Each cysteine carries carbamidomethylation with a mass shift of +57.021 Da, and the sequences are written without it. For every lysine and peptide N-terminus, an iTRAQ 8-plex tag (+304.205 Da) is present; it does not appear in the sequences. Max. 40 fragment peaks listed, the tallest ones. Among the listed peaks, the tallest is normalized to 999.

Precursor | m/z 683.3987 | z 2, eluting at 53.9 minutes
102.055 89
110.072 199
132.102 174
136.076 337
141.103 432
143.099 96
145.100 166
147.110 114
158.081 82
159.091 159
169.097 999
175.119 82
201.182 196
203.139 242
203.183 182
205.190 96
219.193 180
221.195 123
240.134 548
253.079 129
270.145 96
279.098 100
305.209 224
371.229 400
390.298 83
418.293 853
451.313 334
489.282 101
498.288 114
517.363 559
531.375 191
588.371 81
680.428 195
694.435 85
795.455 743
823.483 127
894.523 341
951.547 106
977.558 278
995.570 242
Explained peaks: 132.102: y1, 136.076: imm Y, 141.103: int PA-CO, 169.097: int PA, 203.139: y2, 240.134: int PAA, 270.145: int TPA, 279.098: int YD, 371.229: y4, 390.298: a1, 418.293: b1, 517.363: b2, 680.428: b3, 795.455: b4, 894.523: b5, 977.558: b6-H2O, 995.570: b6
Sequence: LVYDVTPAAL
How sure: very strong
Modified residues: only the fixed ones
Calculated monoisotopic mass: 1364.7858 Da
Mass error: -2.2 ppm
Explained intensity: 67%
Backbone bonds with an ion: 8 of 9
Observed mass: 1364.783 Da

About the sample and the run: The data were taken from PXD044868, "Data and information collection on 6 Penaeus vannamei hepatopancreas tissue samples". Taxonomy: Penaeus vannamei. Sample details: material: hepatopancreas; treatment: white spot syndrome virus infection; time: 12 h post infection. The proteins were cleaved with trypsin. Acquisition was done on Q Exactive HF.